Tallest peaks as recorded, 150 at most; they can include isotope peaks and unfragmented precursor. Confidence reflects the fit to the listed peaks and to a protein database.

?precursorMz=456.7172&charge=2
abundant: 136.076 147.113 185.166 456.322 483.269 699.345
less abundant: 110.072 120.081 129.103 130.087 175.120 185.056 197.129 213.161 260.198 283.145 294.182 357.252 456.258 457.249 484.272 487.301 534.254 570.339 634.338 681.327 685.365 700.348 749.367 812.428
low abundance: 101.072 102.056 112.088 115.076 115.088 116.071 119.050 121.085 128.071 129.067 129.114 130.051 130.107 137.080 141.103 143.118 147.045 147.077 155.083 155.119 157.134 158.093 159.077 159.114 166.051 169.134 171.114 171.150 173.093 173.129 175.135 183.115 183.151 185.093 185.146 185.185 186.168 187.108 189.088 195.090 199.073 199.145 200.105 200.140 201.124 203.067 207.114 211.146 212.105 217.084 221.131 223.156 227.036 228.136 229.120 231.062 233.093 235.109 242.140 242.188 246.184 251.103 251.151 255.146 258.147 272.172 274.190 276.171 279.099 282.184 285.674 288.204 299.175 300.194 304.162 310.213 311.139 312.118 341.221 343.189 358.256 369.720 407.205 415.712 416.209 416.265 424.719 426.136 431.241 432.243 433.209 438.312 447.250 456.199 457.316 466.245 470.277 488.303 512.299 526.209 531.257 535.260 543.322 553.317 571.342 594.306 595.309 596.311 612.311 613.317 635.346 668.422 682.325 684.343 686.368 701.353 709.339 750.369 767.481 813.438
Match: YDM[Oxidation]AQLR (0.99)
Calculated mass: 911.4171 Da | Error: +3.0 ppm | Matched intensity: 20% | Cleavages seen: 6 of 6 | Precursor neutral mass: 911.420 Da | Order taken from the database: none
Fragment ions: imm. Q 101.072, imm. R-17 112.088, imm. R 129.114, imm. Y 136.076, imm. Y+i 137.080, y1-17 158.093, y1 175.120, a2 251.103, b2 279.099, y2 288.204, y3 416.265, precursor-64(2+) 424.719, b3 426.136, y4-17 470.277, y4 487.301, y4+i 488.303, y5-64 570.339, y5-64+i 571.342, y5 634.338, y5+i 635.346, y6-64 685.365, y6-64+i 686.368, y6 749.367, y6+i 750.369

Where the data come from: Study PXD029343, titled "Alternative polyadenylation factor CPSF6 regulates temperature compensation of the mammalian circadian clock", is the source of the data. The sample originates from Homo sapiens. Experimental condition: strain: U-2 OS; material: cells. Cleavage enzyme: trypsin. Acquired on Q Exactive HF with HCD.